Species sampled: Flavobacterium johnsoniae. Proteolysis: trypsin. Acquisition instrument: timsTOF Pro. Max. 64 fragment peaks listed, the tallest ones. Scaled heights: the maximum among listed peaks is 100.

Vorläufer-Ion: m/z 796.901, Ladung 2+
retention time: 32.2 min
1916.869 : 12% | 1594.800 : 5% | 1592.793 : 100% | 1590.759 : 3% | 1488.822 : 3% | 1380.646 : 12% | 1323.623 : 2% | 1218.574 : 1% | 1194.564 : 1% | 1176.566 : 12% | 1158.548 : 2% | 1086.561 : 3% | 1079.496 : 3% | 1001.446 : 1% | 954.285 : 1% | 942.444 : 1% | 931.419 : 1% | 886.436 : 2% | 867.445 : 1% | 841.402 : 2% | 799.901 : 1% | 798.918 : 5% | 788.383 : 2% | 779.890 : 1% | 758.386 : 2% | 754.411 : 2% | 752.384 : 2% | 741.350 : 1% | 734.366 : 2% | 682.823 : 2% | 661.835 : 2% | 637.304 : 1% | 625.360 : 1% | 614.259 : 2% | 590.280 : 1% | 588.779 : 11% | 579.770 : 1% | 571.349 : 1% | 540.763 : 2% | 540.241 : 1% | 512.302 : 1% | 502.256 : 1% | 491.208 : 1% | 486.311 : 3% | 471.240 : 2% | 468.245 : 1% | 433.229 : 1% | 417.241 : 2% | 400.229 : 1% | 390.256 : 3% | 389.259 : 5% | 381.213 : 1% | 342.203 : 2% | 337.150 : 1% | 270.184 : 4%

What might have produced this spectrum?
LVGFPHTDYISSEK
Match confidence: very high

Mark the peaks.
m/z 270.184: b(3)
m/z 579.770: y(10)-H2O^2
m/z 588.779: y(10)^2
m/z 614.259: internal PHTDY
m/z 788.383: precursor-NH3^2
m/z 841.402: y(7)
m/z 867.445: b(8)
m/z 942.444: y(8)
m/z 1079.496: y(9)
m/z 1158.548: y(10)-H2O
m/z 1176.566: y(10)
m/z 1323.623: y(11)
m/z 1380.646: y(12)
m/z 1592.793: precursor

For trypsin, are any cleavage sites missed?
No site was missed.

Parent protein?
Iron complex transport system substrate-binding protein (SAMN05444388_10364, A0A1M5KHX9), residues 116 to 129.

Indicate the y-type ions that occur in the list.
y7, y8, y9, y10, y11 and y12.